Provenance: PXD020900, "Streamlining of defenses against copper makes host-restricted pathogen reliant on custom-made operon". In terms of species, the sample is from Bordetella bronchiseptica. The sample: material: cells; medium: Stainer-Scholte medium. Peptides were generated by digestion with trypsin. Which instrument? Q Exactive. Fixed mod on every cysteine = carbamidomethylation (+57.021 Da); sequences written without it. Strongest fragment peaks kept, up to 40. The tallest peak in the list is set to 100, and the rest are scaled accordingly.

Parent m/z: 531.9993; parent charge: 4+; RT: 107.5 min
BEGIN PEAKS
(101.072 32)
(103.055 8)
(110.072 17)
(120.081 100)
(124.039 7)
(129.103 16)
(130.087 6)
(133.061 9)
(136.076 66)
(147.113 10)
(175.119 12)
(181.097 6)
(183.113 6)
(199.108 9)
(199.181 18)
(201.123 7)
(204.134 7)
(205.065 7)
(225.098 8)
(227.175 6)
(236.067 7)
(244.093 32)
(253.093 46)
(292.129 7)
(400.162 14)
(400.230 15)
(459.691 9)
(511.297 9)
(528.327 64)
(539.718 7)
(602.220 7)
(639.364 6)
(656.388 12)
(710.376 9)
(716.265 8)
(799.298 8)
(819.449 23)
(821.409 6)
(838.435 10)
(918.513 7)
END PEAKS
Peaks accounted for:
- 147.113: y1+ +K
- 528.327: y4+ +PQR
- 656.388: y5+ +Q
- 819.449: y6+ +Y
- 918.513: y7+ +V
- 253.093: b2+ +DH
- 400.162: b3+ +F
- 602.220: b5+ +SD
- 716.265: b7+ +GG
- 129.103: y1-H2O+
- 130.087: y1-NH3+
- 511.297: y4-NH3+
- 639.364: y5-NH3+
- 799.298: b8-H2O+
- 225.098: a2+
- 244.093: internal DQ
- 292.129: internal YQ
- 101.072: Imm-Q
- 110.072: Imm-H
- 120.081: Imm-F
- 136.076: Imm-Y
Best match: DHFSDGGTFDQVYQPQRK, 99%
Modifications: none; Matched intensity: 75%; Bonds covered: 9 of 17; Source protein: Sulfate-binding protein (sbp, A0ABR4R9Y7); Location: 334-351; Residues whose order the peaks leave open: D1-H2, S4-D5, T8-Q11, P15-R17